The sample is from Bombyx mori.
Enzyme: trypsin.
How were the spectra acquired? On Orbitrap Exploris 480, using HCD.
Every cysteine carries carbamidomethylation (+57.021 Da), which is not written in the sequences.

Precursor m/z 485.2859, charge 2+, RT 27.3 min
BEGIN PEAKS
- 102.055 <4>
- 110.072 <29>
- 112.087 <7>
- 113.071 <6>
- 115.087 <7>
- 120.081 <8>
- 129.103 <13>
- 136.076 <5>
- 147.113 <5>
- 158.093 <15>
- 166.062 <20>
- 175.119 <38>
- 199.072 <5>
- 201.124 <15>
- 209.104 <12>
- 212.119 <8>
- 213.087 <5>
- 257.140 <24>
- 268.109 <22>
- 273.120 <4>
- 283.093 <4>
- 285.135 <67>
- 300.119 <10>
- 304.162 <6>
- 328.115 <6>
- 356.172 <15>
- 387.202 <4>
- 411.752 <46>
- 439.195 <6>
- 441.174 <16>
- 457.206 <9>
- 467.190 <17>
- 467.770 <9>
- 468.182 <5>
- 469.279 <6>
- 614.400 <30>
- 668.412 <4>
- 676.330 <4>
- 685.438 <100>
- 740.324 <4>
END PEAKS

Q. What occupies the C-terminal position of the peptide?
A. It is arginine (R).

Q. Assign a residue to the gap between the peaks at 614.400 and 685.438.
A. Peak-to-peak difference 71.038; matches alanine (A), residue mass 71.037.

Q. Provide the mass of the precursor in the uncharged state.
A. 968.557 Da, where the mass equals 2 times (m/z − 1.00728).

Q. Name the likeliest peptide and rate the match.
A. FHAKPTLR, probability 0.98

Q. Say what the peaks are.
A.
ion	m/z
H immonium	110.072
R-NH3 immonium	112.087
F immonium	120.081
y1-NH3	158.093
y1	175.119
int HA	209.104
a2	257.140
b2	285.135
b3	356.172
y7 2+	411.752
y4-NH3	469.279
y5	614.400
y6-NH3	668.412
y6	685.438

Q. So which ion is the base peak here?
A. Ion: y6. m/z: 685.438. Corresponds to the last 6 residues (AKPTLR), charge 1+.

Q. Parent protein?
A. BmP109 (692367, O15997), residues 732 to 739 (shared; other genes: 1).